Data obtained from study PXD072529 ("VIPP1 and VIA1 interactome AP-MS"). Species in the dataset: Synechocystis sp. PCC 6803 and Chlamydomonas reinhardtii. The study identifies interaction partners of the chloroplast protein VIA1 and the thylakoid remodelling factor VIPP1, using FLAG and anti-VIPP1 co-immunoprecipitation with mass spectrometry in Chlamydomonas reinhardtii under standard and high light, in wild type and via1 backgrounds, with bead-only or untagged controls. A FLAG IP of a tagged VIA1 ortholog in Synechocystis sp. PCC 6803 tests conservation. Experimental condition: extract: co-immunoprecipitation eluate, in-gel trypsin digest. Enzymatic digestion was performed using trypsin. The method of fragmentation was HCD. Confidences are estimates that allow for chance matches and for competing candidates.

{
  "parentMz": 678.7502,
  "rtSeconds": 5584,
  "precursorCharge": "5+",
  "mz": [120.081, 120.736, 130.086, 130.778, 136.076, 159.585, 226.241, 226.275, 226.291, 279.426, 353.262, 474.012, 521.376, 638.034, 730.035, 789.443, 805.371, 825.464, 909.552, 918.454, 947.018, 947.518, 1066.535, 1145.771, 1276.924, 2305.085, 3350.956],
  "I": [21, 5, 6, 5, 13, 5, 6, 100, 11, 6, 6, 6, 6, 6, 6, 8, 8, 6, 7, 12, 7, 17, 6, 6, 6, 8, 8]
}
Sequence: TEGKPEYIFYDGPPFATGLPHYGHILAGTLK
Probability correct: 60%
Could also be: none
Precursor neutral mass: 3388.715 Da
Assigned peaks:
909.552,y9+
789.443,y15++
947.018,y18++
805.371,b7+
918.454,b8+
130.086,y1-NH3+
120.081,immonium F
136.076,immonium Y